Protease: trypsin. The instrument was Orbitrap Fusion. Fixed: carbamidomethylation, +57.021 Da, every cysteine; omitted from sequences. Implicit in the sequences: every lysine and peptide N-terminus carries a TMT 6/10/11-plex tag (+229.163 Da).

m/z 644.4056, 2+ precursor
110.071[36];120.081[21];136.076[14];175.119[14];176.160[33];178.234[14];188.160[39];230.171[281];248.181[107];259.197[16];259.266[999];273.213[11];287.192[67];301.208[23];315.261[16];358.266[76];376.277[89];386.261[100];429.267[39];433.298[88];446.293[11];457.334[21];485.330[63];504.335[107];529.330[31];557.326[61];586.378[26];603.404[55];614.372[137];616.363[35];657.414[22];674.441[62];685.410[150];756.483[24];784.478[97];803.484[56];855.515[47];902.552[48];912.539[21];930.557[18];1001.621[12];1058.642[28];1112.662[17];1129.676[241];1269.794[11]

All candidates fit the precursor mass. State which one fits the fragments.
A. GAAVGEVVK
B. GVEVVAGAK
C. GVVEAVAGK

C, peptide GVVEAVAGK.

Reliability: 99%
Fragment assignments: whole tag = 230.171, b5 = 685.410, b4 = 614.372, y3 = 504.335, b2 = 386.261, b6 = 784.478, y1 = 376.277, y2 = 433.298, a2 = 358.266, b1 = 287.192, b3 = 485.330, y5 = 674.441, y6 = 803.484, y4 = 603.404, y7 = 902.552, b7 = 855.515, y4-NH3 = 586.378, a6 = 756.483, y5-NH3 = 657.414, a3 = 457.334, b8 = 912.539, a1 = 259.197, y8 = 1001.621